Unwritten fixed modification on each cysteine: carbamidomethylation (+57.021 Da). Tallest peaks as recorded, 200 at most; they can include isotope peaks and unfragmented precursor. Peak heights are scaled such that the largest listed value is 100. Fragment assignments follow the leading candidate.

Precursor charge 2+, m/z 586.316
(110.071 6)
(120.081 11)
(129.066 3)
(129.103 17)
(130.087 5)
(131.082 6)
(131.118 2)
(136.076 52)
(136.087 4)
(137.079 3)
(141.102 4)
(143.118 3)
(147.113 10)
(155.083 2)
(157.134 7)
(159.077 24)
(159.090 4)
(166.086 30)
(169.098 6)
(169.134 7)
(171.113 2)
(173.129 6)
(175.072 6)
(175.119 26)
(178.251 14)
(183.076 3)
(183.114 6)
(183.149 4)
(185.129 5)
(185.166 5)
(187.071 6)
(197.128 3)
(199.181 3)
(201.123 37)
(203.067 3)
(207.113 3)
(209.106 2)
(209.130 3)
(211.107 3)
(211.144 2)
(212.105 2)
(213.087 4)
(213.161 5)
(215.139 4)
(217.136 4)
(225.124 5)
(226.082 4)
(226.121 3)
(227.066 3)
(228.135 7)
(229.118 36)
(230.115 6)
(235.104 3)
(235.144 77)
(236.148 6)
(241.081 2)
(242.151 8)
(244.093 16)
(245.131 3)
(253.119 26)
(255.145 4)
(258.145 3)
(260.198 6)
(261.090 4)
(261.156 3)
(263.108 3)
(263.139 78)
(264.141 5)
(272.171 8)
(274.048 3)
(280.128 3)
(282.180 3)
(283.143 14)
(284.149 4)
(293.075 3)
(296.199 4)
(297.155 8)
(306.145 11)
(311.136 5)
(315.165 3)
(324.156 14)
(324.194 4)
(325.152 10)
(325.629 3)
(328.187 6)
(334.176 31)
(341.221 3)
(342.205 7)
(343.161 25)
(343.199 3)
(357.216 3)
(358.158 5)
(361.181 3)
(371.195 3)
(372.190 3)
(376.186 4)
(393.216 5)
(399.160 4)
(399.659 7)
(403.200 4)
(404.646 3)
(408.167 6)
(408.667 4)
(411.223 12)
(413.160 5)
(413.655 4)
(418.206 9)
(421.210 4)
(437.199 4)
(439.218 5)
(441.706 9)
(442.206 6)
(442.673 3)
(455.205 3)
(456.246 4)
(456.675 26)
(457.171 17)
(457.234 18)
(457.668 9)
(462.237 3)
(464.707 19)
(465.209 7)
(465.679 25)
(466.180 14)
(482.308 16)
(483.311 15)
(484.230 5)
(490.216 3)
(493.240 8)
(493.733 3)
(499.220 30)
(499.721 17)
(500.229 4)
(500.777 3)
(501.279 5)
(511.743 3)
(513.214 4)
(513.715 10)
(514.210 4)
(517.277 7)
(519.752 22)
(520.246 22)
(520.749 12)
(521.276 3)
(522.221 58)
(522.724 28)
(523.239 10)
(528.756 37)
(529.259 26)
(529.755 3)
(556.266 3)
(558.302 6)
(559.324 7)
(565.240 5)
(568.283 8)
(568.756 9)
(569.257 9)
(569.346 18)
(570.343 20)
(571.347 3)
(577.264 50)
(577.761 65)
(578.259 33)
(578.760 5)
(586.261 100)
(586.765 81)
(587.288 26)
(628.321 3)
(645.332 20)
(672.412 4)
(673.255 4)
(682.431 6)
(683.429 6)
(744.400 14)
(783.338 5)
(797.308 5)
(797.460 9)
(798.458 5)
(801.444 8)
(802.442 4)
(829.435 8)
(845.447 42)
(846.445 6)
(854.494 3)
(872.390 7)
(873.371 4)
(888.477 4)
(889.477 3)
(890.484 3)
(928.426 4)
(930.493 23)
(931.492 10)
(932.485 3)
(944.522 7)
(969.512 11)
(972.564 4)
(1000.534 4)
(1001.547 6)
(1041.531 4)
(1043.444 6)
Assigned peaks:
y1 175.119
y5 559.324
y6 672.412
y7 801.444
y8 930.493
b2 242.151
b3 371.195
y8-NH3^2 457.234
y9-NH3 1041.531
b2-NH3 225.124
a3 343.199
y7 13C 802.442
y8 13C 931.492
Sequence: IQEEIAALER
Probability: 80%
Lower-ranked matches: none close
Measured neutral mass: 1170.617 Da
Further peaks fit a co-eluting peptide: DLVTVQVGGER [z=2] - b2 229.118, b3 328.187, y3 361.181, y4 418.206, y5 517.277, y6 645.332, y7 744.400, y8 845.447, y9 944.522

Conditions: The sample under study is from Moorella thermoacetica ATCC 39073. The sample: strain: ATCC 39073. Peptides were produced with trypsin as the protease. The mass spectrometer used was Orbitrap Fusion Lumos, with HCD as the fragmentation method.